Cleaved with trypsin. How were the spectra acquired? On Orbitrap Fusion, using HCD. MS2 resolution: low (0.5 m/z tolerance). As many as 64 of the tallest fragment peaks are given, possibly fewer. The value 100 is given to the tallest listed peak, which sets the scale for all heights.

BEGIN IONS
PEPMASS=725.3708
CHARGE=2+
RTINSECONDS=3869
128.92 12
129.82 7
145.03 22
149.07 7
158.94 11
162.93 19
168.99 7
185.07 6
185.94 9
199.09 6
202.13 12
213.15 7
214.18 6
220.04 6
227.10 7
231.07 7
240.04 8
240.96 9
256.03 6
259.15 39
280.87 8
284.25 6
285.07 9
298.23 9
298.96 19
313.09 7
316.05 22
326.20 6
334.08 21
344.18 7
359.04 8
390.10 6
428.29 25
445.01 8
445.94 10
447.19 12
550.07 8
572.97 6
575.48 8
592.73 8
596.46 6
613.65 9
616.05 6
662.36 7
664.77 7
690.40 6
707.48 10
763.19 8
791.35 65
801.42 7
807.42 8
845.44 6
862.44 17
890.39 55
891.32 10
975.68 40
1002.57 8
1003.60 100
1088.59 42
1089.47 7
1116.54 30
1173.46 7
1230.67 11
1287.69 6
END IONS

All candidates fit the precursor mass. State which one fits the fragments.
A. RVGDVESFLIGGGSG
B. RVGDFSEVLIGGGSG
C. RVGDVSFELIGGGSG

B, sequence RVGDFSEVLIGGGSG. b and y ions that find a matching peak: 16 for A, 18 for B and 15 for C.

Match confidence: high
Peak assignments: y2 162.93, y3 220.04, y5 334.08, y6 447.19, b2 256.03, b3 313.09, b4 428.29, b6 662.36, b7 791.35, b8 890.39, b8++ 445.94, b9 1003.60, b10 1116.54, b11 1173.46, b12 1230.67, b13 1287.69, y2-H2O 145.03, y3-H2O 202.13, y4-H2O 259.15, y5-H2O 316.05, a3 285.07, a8 862.44, a10 1088.59, b8 iso1 891.32